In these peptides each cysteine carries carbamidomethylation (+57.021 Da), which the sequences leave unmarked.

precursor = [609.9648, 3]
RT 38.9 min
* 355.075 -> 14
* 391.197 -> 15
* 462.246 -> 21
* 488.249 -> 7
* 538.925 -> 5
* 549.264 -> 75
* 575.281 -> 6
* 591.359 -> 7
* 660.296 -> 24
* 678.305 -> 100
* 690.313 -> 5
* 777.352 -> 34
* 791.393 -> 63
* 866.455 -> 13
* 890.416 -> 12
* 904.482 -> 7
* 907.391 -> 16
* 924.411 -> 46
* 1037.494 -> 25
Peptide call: SPINYSDFLLESASER
Conf.: 90%
Elemental formula: C80H122N20O29
Theoretical neutral mass: 1826.8687 Da
Intensity explained: 85%
Bond coverage: 7 of 15
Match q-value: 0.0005
Observed mass: 1826.873 Da
Residues the ladder does not order: S1-Y5, S6-D7, S12-A13, S14-R16
Peak annotations: 678.305 -> y6, 549.264 -> y5, 791.393 -> y7, 924.411 -> b8, 777.352 -> b7, 1037.494 -> b9, 660.296 -> y6-H2O, 907.391 -> b8-NH3, 391.197 -> y3, 488.249 -> int. PINY, 904.482 -> y8, 575.281 -> b5, 690.313 -> int. PINYSD

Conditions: Species: Arabidopsis thaliana. Experimental condition: strain: Col-0; time: 2.5 weeks growth; medium: soil, 16 hour photoperiod. The sample was digested using trypsin. Source instrument: Q Exactive.